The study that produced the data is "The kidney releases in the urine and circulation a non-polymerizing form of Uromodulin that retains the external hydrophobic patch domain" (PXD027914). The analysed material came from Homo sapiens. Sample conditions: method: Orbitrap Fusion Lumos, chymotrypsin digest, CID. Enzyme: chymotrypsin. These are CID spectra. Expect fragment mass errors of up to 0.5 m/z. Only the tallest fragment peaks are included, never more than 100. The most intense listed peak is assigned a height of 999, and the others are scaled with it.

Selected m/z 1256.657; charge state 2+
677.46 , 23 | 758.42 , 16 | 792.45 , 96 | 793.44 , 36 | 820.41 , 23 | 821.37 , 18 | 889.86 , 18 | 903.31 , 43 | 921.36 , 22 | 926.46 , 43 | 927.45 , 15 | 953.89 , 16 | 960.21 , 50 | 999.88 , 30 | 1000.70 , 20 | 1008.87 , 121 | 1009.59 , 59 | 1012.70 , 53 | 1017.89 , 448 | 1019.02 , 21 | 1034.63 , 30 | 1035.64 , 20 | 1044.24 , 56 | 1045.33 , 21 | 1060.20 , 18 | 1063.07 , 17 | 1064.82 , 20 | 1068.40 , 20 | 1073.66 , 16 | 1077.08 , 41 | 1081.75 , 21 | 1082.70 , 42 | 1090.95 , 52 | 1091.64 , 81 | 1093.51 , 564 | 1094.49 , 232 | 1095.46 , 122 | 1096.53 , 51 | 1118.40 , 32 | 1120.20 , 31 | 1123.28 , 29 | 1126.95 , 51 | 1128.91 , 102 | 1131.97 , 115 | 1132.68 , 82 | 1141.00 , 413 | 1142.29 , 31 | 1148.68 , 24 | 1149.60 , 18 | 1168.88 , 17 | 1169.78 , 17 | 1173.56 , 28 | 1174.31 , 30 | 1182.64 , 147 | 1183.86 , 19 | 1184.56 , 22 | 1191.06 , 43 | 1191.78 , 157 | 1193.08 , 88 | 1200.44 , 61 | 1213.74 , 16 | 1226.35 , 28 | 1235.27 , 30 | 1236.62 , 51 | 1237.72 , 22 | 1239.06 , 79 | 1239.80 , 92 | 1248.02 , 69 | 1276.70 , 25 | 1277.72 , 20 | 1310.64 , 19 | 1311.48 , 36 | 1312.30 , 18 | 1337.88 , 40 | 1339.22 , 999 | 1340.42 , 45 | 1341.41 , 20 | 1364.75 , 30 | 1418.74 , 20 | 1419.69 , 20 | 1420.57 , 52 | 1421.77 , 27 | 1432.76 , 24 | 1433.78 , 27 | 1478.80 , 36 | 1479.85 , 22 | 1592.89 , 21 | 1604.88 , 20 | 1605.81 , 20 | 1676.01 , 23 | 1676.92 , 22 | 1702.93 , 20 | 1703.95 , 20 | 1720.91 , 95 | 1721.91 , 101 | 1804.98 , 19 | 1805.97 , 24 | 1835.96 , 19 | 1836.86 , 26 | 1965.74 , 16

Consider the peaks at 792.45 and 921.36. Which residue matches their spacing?
Observed difference: 128.91. Matching residue: glutamate (E). Residue mass: 129.04.

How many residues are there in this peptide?
Residues: 21.

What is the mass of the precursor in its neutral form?
The value is 2511.299 Da, the product of (m/z − 1.00728) and 2.

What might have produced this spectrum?
KKKYEDEINKRTAAENDFVTL
Match confidence: very strong, 99%

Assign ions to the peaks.
677.46 = b5 | 792.45 = b6 | 793.44 = b6 M+1 | 820.41 = y7-NH3 | 921.36 = b7 | 1017.89 = b17++ | 1034.63 = b8 | 1035.64 = b8 M+1 | 1128.91 = y19++ | 1141.00 = b19++ | 1148.68 = b9 | 1149.60 = b9 M+1 | 1193.08 = y20++ | 1236.62 = y11 | 1237.72 = y11 M+1 | 1276.70 = b10 | 1277.72 = b10 M+1 | 1364.75 = y12 | 1432.76 = b11 | 1478.80 = y13 | 1479.85 = y13 M+1 | 1604.88 = b13 | 1605.81 = b13 M+1 | 1676.01 = b14 | 1676.92 = b14 M+1 | 1702.93 = y15-H2O | 1720.91 = y15 | 1721.91 = y15 M+1 | 1804.98 = b15 | 1805.97 = b15 M+1

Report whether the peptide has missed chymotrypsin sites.
The count is 2, after Y4 and F18.

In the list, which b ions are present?
b5, b6, b7, b8, b9, b10, b11, b13, b14, b15, b17 and b19.

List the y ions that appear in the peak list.
y11, y12, y13, y15, y19 and y20.